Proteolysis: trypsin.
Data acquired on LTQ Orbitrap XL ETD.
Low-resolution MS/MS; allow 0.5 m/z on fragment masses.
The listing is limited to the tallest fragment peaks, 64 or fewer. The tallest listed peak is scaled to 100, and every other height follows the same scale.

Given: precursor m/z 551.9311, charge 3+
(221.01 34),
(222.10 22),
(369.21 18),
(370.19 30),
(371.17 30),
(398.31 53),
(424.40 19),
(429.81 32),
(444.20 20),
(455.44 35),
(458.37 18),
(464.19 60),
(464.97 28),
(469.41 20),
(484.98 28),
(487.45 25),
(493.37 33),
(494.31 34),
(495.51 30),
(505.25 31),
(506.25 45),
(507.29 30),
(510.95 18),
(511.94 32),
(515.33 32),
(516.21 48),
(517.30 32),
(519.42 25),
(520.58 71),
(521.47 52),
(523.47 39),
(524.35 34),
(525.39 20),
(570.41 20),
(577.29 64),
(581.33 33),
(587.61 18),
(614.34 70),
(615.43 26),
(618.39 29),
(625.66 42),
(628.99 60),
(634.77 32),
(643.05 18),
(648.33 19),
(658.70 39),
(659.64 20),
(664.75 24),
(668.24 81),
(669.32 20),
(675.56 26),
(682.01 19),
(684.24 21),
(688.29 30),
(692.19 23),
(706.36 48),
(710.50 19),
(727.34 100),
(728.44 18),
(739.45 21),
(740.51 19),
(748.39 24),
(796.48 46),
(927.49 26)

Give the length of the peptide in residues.
15 residues long.

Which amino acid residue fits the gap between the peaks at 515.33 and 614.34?
With a residue mass of 99.07, valine (V) matches the gap of 99.01.

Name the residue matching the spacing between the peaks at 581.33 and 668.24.
The gap comes to 86.91. The residue that fits is serine (S), residue mass 87.03.

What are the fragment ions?
* 369.21 = b4-NH3
* 429.81 = b8^2
* 464.19 = y8^2
* 484.98 = b9-H2O^2
* 515.33 = b5
* 570.41 = y10^2
* 581.33 = y5
* 614.34 = b6
* 615.43 = b6 isotope
* 634.77 = y11^2
* 668.24 = y6
* 669.32 = y6 isotope
* 684.24 = y12^2
* 727.34 = b7
* 728.44 = b7 isotope
* 748.39 = y13^2
* 796.48 = y7
* 927.49 = y8

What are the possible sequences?
SAQVEVIMQSDDFGK [99%]

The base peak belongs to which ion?
Identity of m/z 727.34: b7 - the first 7 residues (SAQVEVI), charge 1+.

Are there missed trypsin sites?
No, none.